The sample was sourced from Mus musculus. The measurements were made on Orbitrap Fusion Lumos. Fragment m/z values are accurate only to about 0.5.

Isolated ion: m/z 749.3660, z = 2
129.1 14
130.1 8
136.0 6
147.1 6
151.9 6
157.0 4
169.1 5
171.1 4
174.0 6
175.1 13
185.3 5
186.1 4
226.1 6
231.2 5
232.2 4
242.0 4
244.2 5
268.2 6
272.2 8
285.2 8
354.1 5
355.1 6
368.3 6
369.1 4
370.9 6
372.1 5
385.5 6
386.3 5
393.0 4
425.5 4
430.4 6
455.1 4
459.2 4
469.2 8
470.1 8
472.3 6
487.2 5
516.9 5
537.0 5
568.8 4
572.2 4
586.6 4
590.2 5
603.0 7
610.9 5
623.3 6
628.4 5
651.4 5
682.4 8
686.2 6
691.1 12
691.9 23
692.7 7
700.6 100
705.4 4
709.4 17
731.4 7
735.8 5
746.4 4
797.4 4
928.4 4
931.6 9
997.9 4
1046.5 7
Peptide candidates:
  RKSDAS[Phospho]AVMSPLR (0.70)
  RKS[Phospho]DASAVMSPLR (0.25)
Precursor neutral mass: 1496.717 Da
Peak annotations for the leading candidate:
129.1 14 a1
130.1 8 ?
136.0 6 ?
147.1 6 ?
151.9 6 ?
157.0 4 ?
169.1 5 ?
171.1 4 ?
174.0 6 ?
175.1 13 y1
185.3 5 ?
186.1 4 ?
226.1 6 ?
231.2 5 ?
232.2 4 ?
242.0 4 ?
244.2 5 ?
268.2 6 b2-NH3
272.2 8 ?
285.2 8 b2
354.1 5 ?
355.1 6 b3-NH3
368.3 6 y3-NH3
369.1 4 ?
370.9 6 ?
372.1 5 b3
385.5 6 ?
386.3 5 ?
393.0 4 ?
425.5 4 ?
430.4 6 ?
455.1 4 ?
459.2 4 a4
469.2 8 b4-H2O
470.1 8 b4-NH3
472.3 6 y4
487.2 5 b4
516.9 5 ?
537.0 5 ?
568.8 4 ?
572.2 4 ?
586.6 4 ?
590.2 5 ?
603.0 7 ?
610.9 5 ?
623.3 6 ?
628.4 5 ?
651.4 5 ?
682.4 8 ?
686.2 6 ?
691.1 12 ?
691.9 23 ?
692.7 7 ?
700.6 100 precursor-H3PO4²⁺
705.4 4 ?
709.4 17 ?
731.4 7 ?
735.8 5 ?
746.4 4 ?
797.4 4 b8-H3PO4
928.4 4 b9-H3PO4
931.6 9 ?
997.9 4 ?
1046.5 7 ?